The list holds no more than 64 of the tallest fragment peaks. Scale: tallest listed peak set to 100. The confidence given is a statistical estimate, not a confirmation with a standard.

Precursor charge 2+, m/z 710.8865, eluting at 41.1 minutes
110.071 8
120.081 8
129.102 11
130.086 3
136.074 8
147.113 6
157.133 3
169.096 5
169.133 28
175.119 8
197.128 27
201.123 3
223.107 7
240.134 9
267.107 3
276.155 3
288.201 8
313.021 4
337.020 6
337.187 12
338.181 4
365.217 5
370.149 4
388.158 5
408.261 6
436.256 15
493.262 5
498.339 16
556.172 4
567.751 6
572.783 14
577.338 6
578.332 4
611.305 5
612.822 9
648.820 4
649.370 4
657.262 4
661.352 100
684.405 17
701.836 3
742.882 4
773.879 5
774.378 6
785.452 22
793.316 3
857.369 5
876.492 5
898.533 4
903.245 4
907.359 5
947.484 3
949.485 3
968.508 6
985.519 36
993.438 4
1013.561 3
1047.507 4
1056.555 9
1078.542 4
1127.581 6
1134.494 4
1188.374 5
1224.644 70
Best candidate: VPPAAPAALEEVEK
Posterior probability: 99%
Calculated monoisotopic mass: 1419.7609 Da
Share of listed intensity explained: 58%
Source protein: tRNA (uracil-5-)-methyltransferase homolog A (TRMT2A, Q8IZ69)
Protein positions: 31-44
Organism: Homo sapiens
Precursor neutral mass: 1419.758 Da
Peaks accounted for: y13 2+ (661.352) | y12 (1224.644) | y9 (985.519) | a2 (169.133) | b2 (197.128) | b5 (436.256) | int. PPAA (337.187) | y1-H2O (129.102) | int. PAA (240.134) | y12 2+ (612.822) | y10 (1056.555) | y1 (147.113) | a5 (408.261) | int. PA (169.096) | y9 2+ (493.262) | int. PAALEE (611.305) | b4 (365.217) | y2 (276.155) | y1-NH3 (130.086)

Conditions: The sample was sourced from Homo sapiens. Tandem mass spectra were obtained by HCD.